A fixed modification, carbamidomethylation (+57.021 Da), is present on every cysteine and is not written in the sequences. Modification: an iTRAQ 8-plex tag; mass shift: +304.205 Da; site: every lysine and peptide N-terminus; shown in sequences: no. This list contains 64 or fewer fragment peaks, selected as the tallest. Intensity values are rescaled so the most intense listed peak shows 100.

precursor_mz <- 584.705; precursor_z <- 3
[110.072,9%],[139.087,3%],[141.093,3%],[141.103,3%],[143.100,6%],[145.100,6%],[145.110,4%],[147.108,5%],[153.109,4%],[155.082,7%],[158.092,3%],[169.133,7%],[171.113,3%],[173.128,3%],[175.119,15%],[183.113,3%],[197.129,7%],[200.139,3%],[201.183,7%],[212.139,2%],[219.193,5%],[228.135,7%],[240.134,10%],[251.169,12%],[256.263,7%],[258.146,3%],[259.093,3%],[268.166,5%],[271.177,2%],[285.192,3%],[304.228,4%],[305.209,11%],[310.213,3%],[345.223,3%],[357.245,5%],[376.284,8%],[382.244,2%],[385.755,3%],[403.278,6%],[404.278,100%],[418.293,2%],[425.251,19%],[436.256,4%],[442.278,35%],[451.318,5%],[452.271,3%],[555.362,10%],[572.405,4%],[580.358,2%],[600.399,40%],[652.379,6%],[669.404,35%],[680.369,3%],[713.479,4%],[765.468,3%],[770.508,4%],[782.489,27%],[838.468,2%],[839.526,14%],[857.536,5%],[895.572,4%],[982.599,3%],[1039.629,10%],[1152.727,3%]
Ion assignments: 155.082 [int. PG], 158.092 [y1-NH3], 169.133 [int. PV-CO], 171.113 [int. LG], 175.119 [y1], 197.129 [int. PV], 200.139 [int. LN-CO], 228.135 [int. LN], 240.134 [int. LGS-H2O], 258.146 [int. LGS], 268.166 [int. LPG], 271.177 [y2-NH3], 310.213 [int. PVL], 345.223 [y3], 376.284 [a1], 404.278 [b1], 425.251 [y4-NH3], 442.278 [y4], 555.362 [y5], 572.405 [a3], 600.399 [b3], 652.379 [y6-NH3], 669.404 [y6], 713.479 [b4], 765.468 [y7-NH3], 770.508 [b5], 782.489 [y7], 839.526 [b6-H2O], 857.536 [b6], 895.572 [y8], 982.599 [y9], 1039.629 [y10], 1152.727 [y11]
Putative peptide: VPVLGSLLNLPGIR
Reliability: near certain
Modified residues: only the fixed ones
Elemental formula: C74[13C]7H142N21[15N]O20
Calculated mass: 1751.0976 Da
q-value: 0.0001
Protein match: Vesicle transport protein GOT1B (GOLT1B, Q9Y3E0)
Position in protein: 112-125
Protein's organism: Homo sapiens
Order not fixed by the main ion series: P2-V3, G12-I13

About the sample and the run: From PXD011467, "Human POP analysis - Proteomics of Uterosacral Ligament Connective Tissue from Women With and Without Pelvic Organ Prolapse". Source species: Homo sapiens. The sample: material: uterosacral ligament connective tissue. Digestion was done with trypsin. These spectra were measured on Q Exactive.